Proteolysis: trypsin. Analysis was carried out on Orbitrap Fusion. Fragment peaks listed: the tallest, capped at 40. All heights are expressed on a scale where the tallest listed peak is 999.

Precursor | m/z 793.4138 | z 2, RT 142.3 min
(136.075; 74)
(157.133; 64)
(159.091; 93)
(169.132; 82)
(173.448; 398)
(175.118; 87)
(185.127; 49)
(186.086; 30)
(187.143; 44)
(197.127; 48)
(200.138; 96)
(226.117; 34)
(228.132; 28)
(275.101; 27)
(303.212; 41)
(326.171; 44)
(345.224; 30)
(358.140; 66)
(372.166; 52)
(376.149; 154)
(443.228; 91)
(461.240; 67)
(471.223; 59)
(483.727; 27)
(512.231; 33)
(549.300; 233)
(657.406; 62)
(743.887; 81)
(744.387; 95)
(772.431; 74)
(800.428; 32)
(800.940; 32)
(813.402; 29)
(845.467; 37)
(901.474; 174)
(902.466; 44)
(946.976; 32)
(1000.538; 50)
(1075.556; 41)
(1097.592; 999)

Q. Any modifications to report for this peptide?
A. Yes, the following: cyclisation to pyroglutamate on the N-terminus.

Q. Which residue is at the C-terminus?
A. R, arginine.

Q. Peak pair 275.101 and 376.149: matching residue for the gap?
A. A gap of 101.048 fits threonine (T), residue mass 101.048.

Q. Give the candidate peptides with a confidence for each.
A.
* [Gln->pyro-Glu]-QYTIPVEDALQAVR | near certain, 99%

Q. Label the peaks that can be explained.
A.
m/z 1097.59: y10
m/z 549.30: y10^2
m/z 901.47: y8
m/z 376.15: b3
m/z 175.12: y1
m/z 169.13: PV-CO internal
m/z 136.08: imm(Y)
m/z 772.43: y7
m/z 358.14: b3-H2O
m/z 157.13: AL-CO internal
m/z 657.41: y6
m/z 471.22: b4-H2O
m/z 1000.54: y9
m/z 185.13: AL internal
m/z 197.13: PV internal
m/z 326.17: PVE internal
m/z 512.23: PVEDA internal
m/z 345.22: y3
m/z 275.10: b2

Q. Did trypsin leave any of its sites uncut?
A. Count: 0.

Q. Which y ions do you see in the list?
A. y1, y3, y6, y7, y8, y9 and y10.

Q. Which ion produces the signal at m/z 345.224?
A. The peak at m/z 345.224 is assigned to y3, which represents the last 3 residues (AVR), charge 1+.

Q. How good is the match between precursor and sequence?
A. We calculate m/z 793.4147, so the error is -1.1 ppm.